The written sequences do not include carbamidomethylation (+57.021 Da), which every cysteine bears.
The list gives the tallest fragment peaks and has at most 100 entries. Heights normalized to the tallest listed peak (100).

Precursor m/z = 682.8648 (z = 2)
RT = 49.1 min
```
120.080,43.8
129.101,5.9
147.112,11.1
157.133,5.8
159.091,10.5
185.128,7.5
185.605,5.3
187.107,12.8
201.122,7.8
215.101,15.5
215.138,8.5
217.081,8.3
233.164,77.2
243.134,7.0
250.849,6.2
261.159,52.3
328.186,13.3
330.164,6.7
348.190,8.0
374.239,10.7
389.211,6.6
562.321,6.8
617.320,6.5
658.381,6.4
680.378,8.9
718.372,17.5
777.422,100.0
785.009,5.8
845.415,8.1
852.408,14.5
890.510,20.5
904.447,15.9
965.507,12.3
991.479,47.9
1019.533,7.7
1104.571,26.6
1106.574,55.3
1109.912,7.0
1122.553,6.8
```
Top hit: LFISWTNENIK (confident)
Monoisotopic mass: 1363.7136 Da | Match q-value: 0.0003 | Protein match: Integrator complex subunit 11 (ints-11, Q9U3K2) | Position in protein: 286-296 | Species: Caenorhabditis elegans | Order taken from the database: L1-F2, N7-E8, N9-I10
Fragment matches:
mz,ion
120.080,imm F
129.101,y1-H2O
147.112,y1
159.091,imm W
201.122,internal IS
233.164,a2
261.159,b2
348.190,internal FIS
374.239,b3
617.320,y5
718.372,y6
845.415,b7-NH3
904.447,y7
991.479,b8
1104.571,y9

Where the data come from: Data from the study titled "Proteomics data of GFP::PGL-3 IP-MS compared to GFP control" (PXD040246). Sampled organism(s): Caenorhabditis elegans. Conditions of this sample: material: embryos; treatment: heat stress (26 °C); extract: GFP-Trap immunoprecipitation. The protein sample was treated with trypsin for digestion. MS/MS on Orbitrap Exploris 480, fragmentation by HCD.